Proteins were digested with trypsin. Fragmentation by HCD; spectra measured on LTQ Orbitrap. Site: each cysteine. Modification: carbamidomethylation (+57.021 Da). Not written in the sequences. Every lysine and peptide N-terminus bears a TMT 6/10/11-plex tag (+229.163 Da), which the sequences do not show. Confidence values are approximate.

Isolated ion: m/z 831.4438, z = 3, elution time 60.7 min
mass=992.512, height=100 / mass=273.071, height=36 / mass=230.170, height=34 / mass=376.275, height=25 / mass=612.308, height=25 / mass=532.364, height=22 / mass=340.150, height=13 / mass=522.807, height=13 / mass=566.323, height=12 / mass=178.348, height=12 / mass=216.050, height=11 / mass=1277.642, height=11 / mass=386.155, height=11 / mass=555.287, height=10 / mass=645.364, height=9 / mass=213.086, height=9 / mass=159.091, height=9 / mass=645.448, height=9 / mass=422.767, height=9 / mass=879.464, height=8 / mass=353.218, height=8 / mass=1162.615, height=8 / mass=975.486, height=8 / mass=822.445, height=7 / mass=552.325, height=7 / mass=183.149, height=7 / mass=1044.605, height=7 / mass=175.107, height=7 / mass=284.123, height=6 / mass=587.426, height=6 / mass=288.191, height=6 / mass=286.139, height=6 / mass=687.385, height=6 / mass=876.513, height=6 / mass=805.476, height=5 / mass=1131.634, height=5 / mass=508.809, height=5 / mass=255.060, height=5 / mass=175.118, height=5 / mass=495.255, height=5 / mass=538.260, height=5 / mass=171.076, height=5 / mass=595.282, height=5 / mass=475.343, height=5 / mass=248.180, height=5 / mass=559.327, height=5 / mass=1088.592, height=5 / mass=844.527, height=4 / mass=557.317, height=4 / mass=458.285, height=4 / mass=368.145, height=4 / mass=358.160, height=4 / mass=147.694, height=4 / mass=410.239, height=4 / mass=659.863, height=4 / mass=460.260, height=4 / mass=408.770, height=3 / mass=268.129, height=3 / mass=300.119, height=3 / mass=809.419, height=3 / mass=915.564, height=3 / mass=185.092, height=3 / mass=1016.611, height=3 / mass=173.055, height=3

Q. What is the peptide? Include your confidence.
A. KQEAESWSPDACLGVK
Confidence: fairly high

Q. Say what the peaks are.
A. y1 at 376.275, y2 at 475.343, y3 at 532.364, y4 at 645.448, y5 at 805.476, y6 at 876.513, y8 at 1088.592, b1 at 587.426, b3 at 844.527, b3^2+ at 422.767, b4 at 915.564, b4^2+ at 458.285, b5 at 1044.605, b5^2+ at 522.807, b6 at 1131.634, b6^2+ at 566.323, b6-H2O^2+ at 557.317, a5 at 1016.611, int(PDA) at 284.123, int(SPD) at 300.119, imm(W) at 159.091, cleaved tag at 230.170

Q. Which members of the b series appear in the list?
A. b1, b3, b4, b5 and b6.

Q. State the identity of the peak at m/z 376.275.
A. For m/z 376.275, the assignment is y1: the last residue (K), charge 1+.